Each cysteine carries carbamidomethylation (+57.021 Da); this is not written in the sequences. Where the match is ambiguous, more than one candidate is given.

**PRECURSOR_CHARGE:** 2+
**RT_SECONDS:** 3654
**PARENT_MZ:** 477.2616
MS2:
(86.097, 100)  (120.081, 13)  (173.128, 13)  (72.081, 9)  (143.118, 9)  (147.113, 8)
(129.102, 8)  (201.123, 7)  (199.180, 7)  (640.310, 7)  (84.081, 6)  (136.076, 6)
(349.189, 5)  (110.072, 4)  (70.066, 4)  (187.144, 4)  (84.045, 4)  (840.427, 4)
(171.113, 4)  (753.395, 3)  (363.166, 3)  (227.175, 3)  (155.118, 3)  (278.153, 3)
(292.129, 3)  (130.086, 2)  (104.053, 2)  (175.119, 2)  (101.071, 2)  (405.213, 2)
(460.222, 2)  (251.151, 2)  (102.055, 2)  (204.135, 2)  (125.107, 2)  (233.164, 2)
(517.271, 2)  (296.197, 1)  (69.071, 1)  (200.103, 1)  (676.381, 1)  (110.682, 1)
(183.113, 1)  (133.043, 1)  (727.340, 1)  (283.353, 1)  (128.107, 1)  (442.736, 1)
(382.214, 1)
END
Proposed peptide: LSIYQAMK 50%; ISIYQAMK 50%
Precursor neutral mass: 952.509 Da
Assigned peaks, taking the likeliest candidate: L/I immonium 86.097; a2 173.128; y1 147.113; y1-18 129.102; b2 201.123; y5 640.310; K-17 immonium 84.081; Y immonium 136.076; y3 349.189; Q-17 immonium 84.045; y7 840.427; y6 753.395; int YQA 363.166; y2 278.153; int YQ 292.129; y1-17 130.086; M immonium 104.053; Q immonium 101.071; int IYQ 405.213; y4-17 460.222; b3-18 296.197; int QA 200.103; b2-18 183.113

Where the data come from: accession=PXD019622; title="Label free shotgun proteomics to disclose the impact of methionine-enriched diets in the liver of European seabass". In terms of species, the sample is from Dicentrarchus labrax. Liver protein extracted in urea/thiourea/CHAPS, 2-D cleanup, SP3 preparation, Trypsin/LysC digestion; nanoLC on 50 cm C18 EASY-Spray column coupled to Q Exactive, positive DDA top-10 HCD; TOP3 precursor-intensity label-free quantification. Sample details: material: liver; time: 85 days of feeding. Digest: trypsin. Spectrometer: Q Exactive.